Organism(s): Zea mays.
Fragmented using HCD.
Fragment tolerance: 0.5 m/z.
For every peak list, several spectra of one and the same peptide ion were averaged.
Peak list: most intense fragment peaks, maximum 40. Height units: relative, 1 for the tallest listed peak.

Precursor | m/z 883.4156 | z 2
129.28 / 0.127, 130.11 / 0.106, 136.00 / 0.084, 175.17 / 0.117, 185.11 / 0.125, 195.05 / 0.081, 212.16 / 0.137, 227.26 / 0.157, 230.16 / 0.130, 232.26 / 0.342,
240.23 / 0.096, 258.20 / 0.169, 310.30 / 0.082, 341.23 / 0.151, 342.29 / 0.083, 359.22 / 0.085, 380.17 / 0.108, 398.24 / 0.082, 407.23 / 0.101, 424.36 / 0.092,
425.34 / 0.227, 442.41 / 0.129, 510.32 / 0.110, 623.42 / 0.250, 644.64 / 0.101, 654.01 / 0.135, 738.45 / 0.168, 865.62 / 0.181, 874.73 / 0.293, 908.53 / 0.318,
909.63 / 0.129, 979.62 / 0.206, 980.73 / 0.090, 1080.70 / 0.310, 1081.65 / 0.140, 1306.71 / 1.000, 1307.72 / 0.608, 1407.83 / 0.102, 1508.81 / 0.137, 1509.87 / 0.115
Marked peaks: y12 (1306.71); y12 M+1 (1307.72); y2 (232.26); y8 (908.53); y10 (1080.70); p-H2O++ (874.73); y5 (623.42); y9 (979.62); b2 (258.20); y6 (738.45); b3-H2O (341.23); y10 M+1 (1081.65); y14 (1508.81); y12++ (654.01); a2 (230.16); y8 M+1 (909.63); b4-H2O (442.41); y1 (175.17); y14 M+1 (1509.87); y4 (510.32); y13 (1407.83); b2-H2O (240.23); y9 M+1 (980.73); b3 (359.22)
Candidate sequences:
1. QETTPETAGLDLYDGR (confidence 0.99)
Mods: none | Molecular formula: C74H116N20O30 | Calculated mass: 1764.8166 Da